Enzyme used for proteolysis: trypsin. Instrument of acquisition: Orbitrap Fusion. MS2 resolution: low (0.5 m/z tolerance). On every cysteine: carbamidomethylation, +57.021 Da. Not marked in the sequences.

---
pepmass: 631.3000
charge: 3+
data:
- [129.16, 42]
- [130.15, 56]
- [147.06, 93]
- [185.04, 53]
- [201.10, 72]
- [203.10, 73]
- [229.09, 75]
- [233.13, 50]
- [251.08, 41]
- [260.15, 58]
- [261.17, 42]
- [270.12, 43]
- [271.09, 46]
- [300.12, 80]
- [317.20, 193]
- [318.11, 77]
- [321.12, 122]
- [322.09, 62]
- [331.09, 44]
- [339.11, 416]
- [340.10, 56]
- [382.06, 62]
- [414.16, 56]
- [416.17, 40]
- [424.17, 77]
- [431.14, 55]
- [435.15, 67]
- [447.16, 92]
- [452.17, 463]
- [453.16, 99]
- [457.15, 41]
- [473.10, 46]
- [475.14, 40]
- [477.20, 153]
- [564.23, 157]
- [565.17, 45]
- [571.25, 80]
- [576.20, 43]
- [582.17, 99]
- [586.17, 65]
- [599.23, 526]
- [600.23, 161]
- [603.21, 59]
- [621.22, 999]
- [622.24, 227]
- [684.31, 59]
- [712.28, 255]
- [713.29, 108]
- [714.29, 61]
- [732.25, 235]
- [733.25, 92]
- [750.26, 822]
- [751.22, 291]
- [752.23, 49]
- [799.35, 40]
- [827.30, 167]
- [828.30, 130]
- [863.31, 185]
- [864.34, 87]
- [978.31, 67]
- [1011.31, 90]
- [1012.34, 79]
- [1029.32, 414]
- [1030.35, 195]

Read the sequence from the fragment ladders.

The neutral mass calculated from the precursor m/z 631.3000 and charge 3+ is 1890.878 Da.

Start at 19.018 (water plus a proton) and follow the y series from the C-terminus:
y1 147.06: +128.04 = K/Q
y2 260.15: +113.09 = L/I
y3 317.20: +57.05 = G
y4 477.20: +160.00 = C(+57.02)
y5 564.23: +87.03 = S
y6 621.22: +56.99 = G
y7 750.26: +129.04 = E
y8 863.31: +113.05 = L/I
y9 978.31: +115.00 = D
The gap from the last y ion to the whole peptide (MH+) is 913.58, which corresponds to a gap, left open

b series | from N-terminus | start H+ (1.007):
b ion 339.11: +338.10 = a gap, left open
b ion 452.17: +113.06 = L/I
b ion 599.23: +147.06 = F
b ion 712.28: +113.05 = L/I
b ion 827.30: +115.02 = D
b ion 1029.32: +202.02 = a gap, perhaps A + M, or D + S, or T + T

Between the cleavages of b 827.30 and y 978.31, by the precursor mass: 87.28 = S

Partial sequence: {338.10}LFLDSDLEGSCGL(K/Q). L = Leu or Ile.

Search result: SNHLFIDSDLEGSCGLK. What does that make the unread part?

SNH accounts for the 338.10 gap (calc. 338.134).
Whole peptide: calculated 1890.878 Da, measured 1890.878.

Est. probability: 0.99
Fragment annotation:
- y6, 621.22
- y7, 750.26
- b5, 599.23
- b4, 452.17
- b3, 339.11
- b9, 1029.32
- y7 isotope, 751.22
- b6, 712.28
- y7-H2O, 732.25
- y6 isotope, 622.24
- b9 isotope, 1030.35
- y3, 317.20
- y8, 863.31
- b7, 827.30
- b5 isotope, 600.23
- y5, 564.23
- y4, 477.20
- b3-H2O, 321.12
- b6 isotope, 713.29
- b4 isotope, 453.16
- y1, 147.06
- b9-H2O, 1011.31
- y8 isotope, 864.34
- y3-NH3 or b5 2+, 300.12
- a5, 571.25
- b4-NH3, 435.15
- y9, 978.31
- a6, 684.31
- y6-H2O, 603.21
- y2, 260.15
- b7 2+, 414.16
- b2-NH3, 185.04
- y5 isotope, 565.17
- a7, 799.35